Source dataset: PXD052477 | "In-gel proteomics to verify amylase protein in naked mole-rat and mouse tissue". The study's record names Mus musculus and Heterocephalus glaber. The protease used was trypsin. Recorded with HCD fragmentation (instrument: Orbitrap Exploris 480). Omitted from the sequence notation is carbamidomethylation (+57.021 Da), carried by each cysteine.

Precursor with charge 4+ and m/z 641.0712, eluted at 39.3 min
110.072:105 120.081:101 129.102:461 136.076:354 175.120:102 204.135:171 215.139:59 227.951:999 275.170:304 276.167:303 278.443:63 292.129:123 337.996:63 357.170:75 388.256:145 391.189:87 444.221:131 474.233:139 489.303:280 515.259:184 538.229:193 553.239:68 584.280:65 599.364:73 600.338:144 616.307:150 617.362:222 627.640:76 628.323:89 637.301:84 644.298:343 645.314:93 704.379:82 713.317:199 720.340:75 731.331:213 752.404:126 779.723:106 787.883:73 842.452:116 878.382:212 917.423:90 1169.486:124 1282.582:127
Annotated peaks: 129.102 -> y1-H2O, 136.076 -> Y immonium, 204.135 -> y2, 215.139 -> int. TL, 275.170 -> y3, 292.129 -> int. YQ, 357.170 -> b7-H2O^2, 388.256 -> y4, 444.221 -> b4, 489.303 -> y5, 515.259 -> b5, 600.338 -> y6-NH3, 616.307 -> a6, 617.362 -> y6, 644.298 -> b6, 713.317 -> b7-H2O, 731.331 -> b7, 752.404 -> y13-NH3^2, 842.452 -> y14^2, 878.382 -> b8, 1169.486 -> b10, 1282.582 -> b11
Interpretation: SRAEAESM(ox)YQIKYEELQTLAGK
Conf.: 99%
Close rivals: nothing close
Precursor mass error: +3.0 ppm; Share of listed intensity explained: 58%; Source protein: Keratin, type II cytoskeletal 8 (Krt8, G5BJ39); Protein's organism: Heterocephalus glaber; Measured neutral mass: 2560.256 Da